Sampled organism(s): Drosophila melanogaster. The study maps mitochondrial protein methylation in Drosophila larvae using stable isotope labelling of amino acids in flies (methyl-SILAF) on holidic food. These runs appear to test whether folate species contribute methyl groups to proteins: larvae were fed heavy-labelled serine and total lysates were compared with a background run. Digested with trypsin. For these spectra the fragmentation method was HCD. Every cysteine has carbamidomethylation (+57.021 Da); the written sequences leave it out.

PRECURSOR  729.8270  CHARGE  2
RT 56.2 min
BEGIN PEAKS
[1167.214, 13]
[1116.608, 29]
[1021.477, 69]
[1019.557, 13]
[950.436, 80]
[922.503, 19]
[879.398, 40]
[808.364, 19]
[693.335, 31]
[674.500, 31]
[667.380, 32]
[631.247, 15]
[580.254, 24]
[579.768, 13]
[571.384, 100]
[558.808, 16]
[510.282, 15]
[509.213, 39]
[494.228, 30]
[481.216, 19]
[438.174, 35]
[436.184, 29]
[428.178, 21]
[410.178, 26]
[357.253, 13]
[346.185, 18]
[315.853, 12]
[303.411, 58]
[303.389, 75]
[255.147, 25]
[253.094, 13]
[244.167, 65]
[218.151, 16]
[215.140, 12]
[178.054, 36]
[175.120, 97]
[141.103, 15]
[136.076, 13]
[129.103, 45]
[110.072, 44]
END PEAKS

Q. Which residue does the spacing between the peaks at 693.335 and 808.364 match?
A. The interval measures 115.029 and matches aspartate (D), residue mass 115.027.

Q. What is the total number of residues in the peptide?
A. The peptide has 15 residues.

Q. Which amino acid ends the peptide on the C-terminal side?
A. Arginine, i.e. R.

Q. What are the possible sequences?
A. GQDHAAADFAEGGGR 99%

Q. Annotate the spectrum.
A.
ion	m/z
y1	175.120
y10	950.436
y11	1021.477
imm. H	110.072
y9	879.398
b5	509.213
b4	438.174
y7	693.335
a4	410.178
b6	580.254
y8	808.364
a5	481.216
y4	346.185
y12^2	579.768

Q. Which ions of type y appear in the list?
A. y1, y4, y7, y8, y9, y10, y11 and y12.